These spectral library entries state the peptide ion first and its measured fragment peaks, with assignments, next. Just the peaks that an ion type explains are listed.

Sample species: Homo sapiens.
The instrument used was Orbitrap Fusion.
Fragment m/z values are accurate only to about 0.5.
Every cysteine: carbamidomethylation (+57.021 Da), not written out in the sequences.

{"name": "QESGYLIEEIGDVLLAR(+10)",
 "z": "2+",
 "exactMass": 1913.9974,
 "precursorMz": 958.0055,
 "peaks": [[185.1,26,"y1"],[240.1,13,"b2-H2O"],[241.0,15,"b2-NH3"],[256.1,15,"y2"],[258.1,19,"b2"],[345.1,13,"b3"],[369.3,18,"y3"],[385.1,33,"b4-NH3"],[482.3,18,"y4"],[548.2,40,"b5-NH3"],[549.1,16,"b5-NH3 isotope"],[581.4,46,"y5"],[582.4,14,"y5 isotope"],[661.3,17,"b6-NH3"],[753.4,50,"y7"],[754.4,23,"y7 isotope"],[866.5,32,"y8"],[949.3,49,"parent-H2O++"],[995.6,38,"y9"],[996.5,28,"y9 isotope"],[1106.6,14,"y10-H2O"],[1124.6,100,"y10"],[1125.6,78,"y10 isotope"],[1237.6,86,"y11"],[1238.6,66,"y11 isotope"],[1350.7,55,"y12"],[1351.7,51,"y12 isotope"],[1570.8,13,"y14"],[1571.8,14,"y14 isotope"],[1657.8,16,"y15"],[1658.8,20,"y15 isotope"]]}
Confidence in the match: 0.99